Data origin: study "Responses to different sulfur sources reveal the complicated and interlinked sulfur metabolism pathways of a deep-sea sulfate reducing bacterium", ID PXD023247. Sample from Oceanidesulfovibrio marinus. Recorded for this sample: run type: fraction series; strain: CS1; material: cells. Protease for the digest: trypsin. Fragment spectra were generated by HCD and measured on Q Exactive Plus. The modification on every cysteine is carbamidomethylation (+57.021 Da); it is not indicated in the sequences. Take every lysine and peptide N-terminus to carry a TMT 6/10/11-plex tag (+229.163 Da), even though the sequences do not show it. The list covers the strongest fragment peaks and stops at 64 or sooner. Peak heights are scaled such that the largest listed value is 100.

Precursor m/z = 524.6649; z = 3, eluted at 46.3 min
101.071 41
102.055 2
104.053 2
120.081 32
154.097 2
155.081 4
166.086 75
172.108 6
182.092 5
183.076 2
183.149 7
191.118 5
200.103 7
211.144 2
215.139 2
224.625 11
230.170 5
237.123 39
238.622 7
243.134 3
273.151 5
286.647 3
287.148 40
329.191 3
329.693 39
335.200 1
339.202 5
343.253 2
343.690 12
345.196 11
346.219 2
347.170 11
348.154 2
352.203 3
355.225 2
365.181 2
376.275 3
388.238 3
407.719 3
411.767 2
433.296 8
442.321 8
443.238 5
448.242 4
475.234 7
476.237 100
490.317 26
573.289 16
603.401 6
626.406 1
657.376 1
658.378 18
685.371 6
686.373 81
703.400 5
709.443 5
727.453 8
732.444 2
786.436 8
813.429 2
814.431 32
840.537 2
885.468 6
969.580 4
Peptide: LVPSTLELGGK [probable]
Modifications: only the fixed ones; Molecular formula: C66[13C]8H128N14[15N]2O20; Monoisotopic mass: 1570.9700 Da; Error: +1.8 ppm; Backbone bonds with an ion: 9 of 10; Precursor neutral mass: 1570.973 Da; Residues whose order the peaks leave open: P3-S4
Peak assignments: 102.06 [Imm-E]; 230.17 [whole tag]; 343.25 [b1]; 376.28 [y1]; 433.30 [y2]; 442.32 [b2]; 490.32 [y3]; 603.40 [y4]; 626.41 [b4]; 709.44 [b5-H2O]; 727.45 [b5]; 732.44 [y5]; 840.54 [b6]; 969.58 [b7]